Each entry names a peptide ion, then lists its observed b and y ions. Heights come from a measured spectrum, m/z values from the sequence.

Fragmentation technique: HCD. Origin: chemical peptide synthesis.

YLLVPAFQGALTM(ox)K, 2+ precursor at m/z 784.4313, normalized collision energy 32
[147.113,1] <y1>;[277.155,100] <b2>;[294.148,2] <y2>;[390.239,53] <b3>;[395.196,3] <y3>;[456.236,1] <y8++>;[489.307,3] <b4>;[508.280,8] <y4>;
[540.281,15] <y10++>;[579.317,2] <y5>;[589.816,2] <y11++>;[636.339,7] <y6>;[764.397,3] <y7>;[911.466,5] <y8>;[982.503,3] <y9>;[989.545,1] <b9>;
[1079.555,50] <y10>;[1178.624,4] <y11>;[1291.708,2] <y12>

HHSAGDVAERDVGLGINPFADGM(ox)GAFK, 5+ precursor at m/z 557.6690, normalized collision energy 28
[147.113,6] <y1>;[183.113,1] <y3++>;[217.101,1] <b4++>;[245.611,1] <b5++>;[275.125,9] <b2>;[294.181,4] <y2>;[303.125,8] <b6++>;[352.659,4] <b7++>;
[362.157,2] <b3>;[388.178,3] <b8++>;[392.511,1] <b11+++>;[406.684,2] <y8++>;[422.240,4] <y4>;[433.194,1] <b4>;[444.541,5] <b13+++>;[482.236,4] <b14+++>;
[490.216,1] <b5>;[501.243,18] <b15+++>;[528.745,26] <y10++>;[530.750,1] <b10++>;[538.938,5] <b16+++>;[576.952,2] <b17+++>;[585.766,3] <y11++>;[588.263,4] <b11++>;
[605.243,12] <b6>;[609.303,3] <b18+++>;[626.297,12] <y6>;[637.797,8] <b12++>;[666.308,38] <b13++>;[704.311,2] <b7>;[722.850,26] <b14++>;[727.361,2] <y14++>;
[727.365,2] <y21+++>;[741.324,24] <y7>;[751.361,100] <b15++>;[807.903,22] <b16++>;[808.393,22] <y24+++>;[812.361,44] <y8>;[864.924,8] <b17++>;[959.429,7] <y9>;
[1056.482,4] <y10>

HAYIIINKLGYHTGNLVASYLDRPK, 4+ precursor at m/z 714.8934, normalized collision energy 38
[147.113,14] <y1>;[209.103,99] <b2>;[244.166,14] <y2>;[372.167,46] <b3>;[396.224,5] <y6++>;[400.267,41] <y3>;[439.740,5] <y7++>;[475.259,7] <y8++>;
[475.266,7] <b12+++>;[485.251,64] <b4>;[515.294,31] <y4>;[527.956,4] <b14+++>;[533.824,8] <b9++>;[565.970,37] <b15+++>;[598.335,65] <b5>;[603.665,9] <b16+++>;
[628.378,53] <y5>;[635.339,15] <y17+++>;[711.419,19] <b6>;[712.396,11] <b12++>;[785.920,4] <y14++>;[791.430,33] <b14++>;[791.441,33] <y6>;[825.462,9] <b7>;
[848.452,27] <b15++>;[878.473,65] <y7>;[895.963,7] <y16++>;[904.994,5] <b16++>;[949.510,100] <y8>;[952.505,8] <y17++>;[1048.579,20] <y9>;[1073.574,4] <y19++>;
[1332.727,7] <y12>;[1433.775,5] <y13>